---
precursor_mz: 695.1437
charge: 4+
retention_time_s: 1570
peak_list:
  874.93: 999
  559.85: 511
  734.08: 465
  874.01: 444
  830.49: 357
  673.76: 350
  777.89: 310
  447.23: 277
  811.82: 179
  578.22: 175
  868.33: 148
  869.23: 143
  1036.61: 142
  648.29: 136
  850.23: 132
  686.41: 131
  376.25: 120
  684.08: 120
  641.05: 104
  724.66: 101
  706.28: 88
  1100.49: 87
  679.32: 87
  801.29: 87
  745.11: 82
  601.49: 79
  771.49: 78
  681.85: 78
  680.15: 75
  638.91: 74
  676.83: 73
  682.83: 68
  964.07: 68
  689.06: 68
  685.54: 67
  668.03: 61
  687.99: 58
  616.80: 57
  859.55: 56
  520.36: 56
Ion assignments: y1 +K[+229.1629] at 376.25, y2 +A at 447.23, y3 +M at 578.22, y4 +Q at 706.28, y13++ at 830.49, y18+++ at 811.82, b6++ at 559.85, b7++ +N at 616.80, b10+++ +GIR at 520.36, b14+++ at 648.29, b15++ +E at 1036.61, b16+++ +Q at 734.08, b17+++ +M at 777.89, y10-H2O++ at 679.32, y11++ or y16+++ at 745.11, b16++ or b6-H2O at 1100.49
Sequence: [+229.1629]-DTVTK[+229.1629]DNGIRPSSLEQMAK[+229.1629]
Confidence in the match: almost certain, 99%
Modified residues: a TMT 6/10/11-plex tag on the N-terminus, a TMT 6/10/11-plex tag on K5 and a TMT 6/10/11-plex tag on K19 | Formula: C110[13C]12H208N29[15N]3O38S | Precursor mass error: +3.4 ppm | Bonds covered: 9 of 18 | Protein: Trifunctional enzyme subunit beta, mitochondrial (HADHB, P55084) | Location: 273-291 | Species: Homo sapiens

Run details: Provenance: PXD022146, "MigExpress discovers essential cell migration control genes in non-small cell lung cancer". The sample was obtained from Homo sapiens. Proteolysis was carried out with trypsin. Instrument used: Orbitrap Fusion Lumos. Fragmentation used: CID. Fragment tolerance: 0.5 m/z.